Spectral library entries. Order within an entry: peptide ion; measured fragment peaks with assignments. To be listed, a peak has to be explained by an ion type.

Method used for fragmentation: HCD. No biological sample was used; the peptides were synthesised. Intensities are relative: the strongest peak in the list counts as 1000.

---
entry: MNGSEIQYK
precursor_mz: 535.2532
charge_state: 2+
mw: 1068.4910
peak_list:
  104.053: 588  # immonium M
  129.102: 37  # y1-H2O
  130.085: 29  # y1-NH3
  136.076: 38  # immonium Y
  147.112: 92  # y1
  172.072: 32  # NG internal
  218.095: 56  # a2
  229.064: 147  # b2-NH3
  246.091: 337  # b2
  303.112: 69  # b3
  310.176: 237  # y2
  373.121: 37  # b4-NH3
  420.222: 32  # y3-H2O
  421.211: 81  # y3-NH3
  438.235: 159  # y3
  460.730: 56  # y8-H2O++
  469.734: 58  # y8++
  502.163: 46  # b5-NH3
  526.248: 362  # prec-H2O++
  526.743: 301  # prec-NH3++
  551.320: 168  # y4
  615.243: 33  # b6-NH3
  680.365: 240  # y5
  767.396: 133  # y6
  824.415: 1000  # y7
  921.434: 212  # y8-NH3
  938.459: 609  # y8
Confidence: very strong

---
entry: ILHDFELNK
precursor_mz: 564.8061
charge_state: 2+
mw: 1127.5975
peak_list:
  110.072: 30  # immonium H
  129.103: 55  # y1-H2O
  147.113: 34  # y1
  199.181: 119  # a2
  227.176: 59  # b2
  244.130: 14  # y2-NH3
  251.151: 11  # LH internal
  253.094: 19  # HD internal
  261.156: 38  # y2
  364.235: 89  # b3
  374.241: 26  # y3
  443.210: 11  # y7-NH3++
  451.723: 1000  # y7++
  479.262: 26  # b4
  503.284: 11  # y4
  508.265: 222  # y8++
  529.205: 11  # HDFE internal
  555.803: 34  # prec-H2O++
  556.298: 33  # prec-NH3++
  626.331: 10  # b5
  650.352: 38  # y5
  755.375: 32  # b6
  765.379: 96  # y6
  868.459: 25  # b7
  902.439: 135  # y7
  982.501: 18  # b8
  1015.524: 12  # y8
Confidence: very strong

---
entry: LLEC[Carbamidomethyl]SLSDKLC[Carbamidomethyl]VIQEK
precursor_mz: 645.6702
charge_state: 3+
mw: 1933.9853
peak_list:
  129.102: 1000  # y1-H2O
  130.086: 246  # y1-NH3
  133.043: 125  # immonium C(cam)
  147.113: 334  # y1
  199.181: 750  # a2
  227.175: 249  # b2
  258.145: 179  # y2-H2O
  276.156: 146  # y2
  371.192: 62  # IQE internal
  373.189: 114  # LC[Carbamidomethyl]V internal
  386.204: 126  # y3-H2O
  387.187: 220  # y3-NH3
  404.212: 98  # y3
  517.302: 180  # y4
  710.377: 81  # y12++
  776.405: 164  # y6
  889.493: 117  # y7
  1219.637: 89  # y10
Confidence: very strong

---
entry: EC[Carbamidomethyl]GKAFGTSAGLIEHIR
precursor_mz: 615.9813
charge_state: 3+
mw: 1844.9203
peak_list:
  110.071: 250  # immonium H
  120.081: 444  # immonium F
  129.066: 274  # AG internal
  131.082: 97  # GT-CO internal
  143.118: 134  # GL-CO internal
  159.076: 96  # GT internal
  171.113: 86  # GL internal
  175.119: 558  # y1
  186.124: 215  # GK internal
  213.135: 103  # y3++
  215.138: 87  # IE-CO internal
  242.150: 66  # AGL internal
  243.135: 66  # IE internal
  249.099: 111  # EH-H2O internal
  251.151: 79  # HI internal
  267.108: 121  # EH internal
  271.177: 64  # y2-NH3
  272.070: 178  # b2-H2O
  288.203: 220  # y2
  290.081: 100  # b2
  334.199: 130  # y5++
  380.193: 188  # IEH internal
  408.235: 164  # y3-NH3
  425.262: 625  # y3
  528.222: 222  # b5-H2O
  536.293: 110  # y4-H2O
  537.283: 78  # y4-NH3
  554.305: 965  # y4
  667.389: 1000  # y5
  675.288: 90  # b6-H2O
  732.309: 77  # b7-H2O
  780.473: 236  # y6
  837.494: 810  # y7
  908.532: 257  # y8
  995.566: 208  # y9
  1153.636: 90  # y11
Confidence: very strong

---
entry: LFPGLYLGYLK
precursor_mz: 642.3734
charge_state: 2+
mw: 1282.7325
peak_list:
  120.081: 38  # immonium F
  147.113: 11  # y1
  155.082: 17  # PG internal
  233.165: 157  # a2
  261.160: 62  # b2
  268.165: 17  # PGL internal
  480.281: 18  # y4
  512.297: 1000  # y9++
  585.832: 31  # y10++
  593.366: 20  # y5
  756.429: 40  # y6
  869.515: 23  # y7
  926.535: 54  # y8
  1023.587: 264  # y9
Confidence: very strong

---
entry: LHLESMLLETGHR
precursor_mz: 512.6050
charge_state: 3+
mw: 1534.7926
peak_list:
  102.055: 93  # immonium E
  110.071: 96  # immonium H
  175.119: 136  # y1
  215.139: 133  # LE-CO internal
  223.155: 70  # a2
  235.626: 117  # y4++
  243.135: 174  # LE internal
  251.150: 373  # b2
  291.143: 92  # y5-H2O++
  300.149: 75  # y5++
  356.690: 384  # y6++
  364.233: 86  # b3
  369.199: 352  # y3
  412.722: 92  # b7++
  413.229: 129  # y7++
  460.253: 56  # b8-H2O++
  469.262: 70  # b8++
  470.247: 706  # y4
  474.910: 268  # y12+++
  506.603: 171  # prec-H2O+++
  522.269: 51  # y9++
  580.311: 199  # b5
  584.310: 56  # b10++
  586.791: 75  # y10++
  599.290: 1000  # y5
  643.333: 432  # y11++
  693.340: 206  # b6-H2O
  694.356: 74  # y6-H2O
  711.347: 504  # b6
  711.860: 80  # y12++
  712.370: 789  # y6
  824.436: 856  # b7
  937.513: 160  # b8
  1043.520: 72  # y9
  1066.562: 65  # b9
Confidence: very strong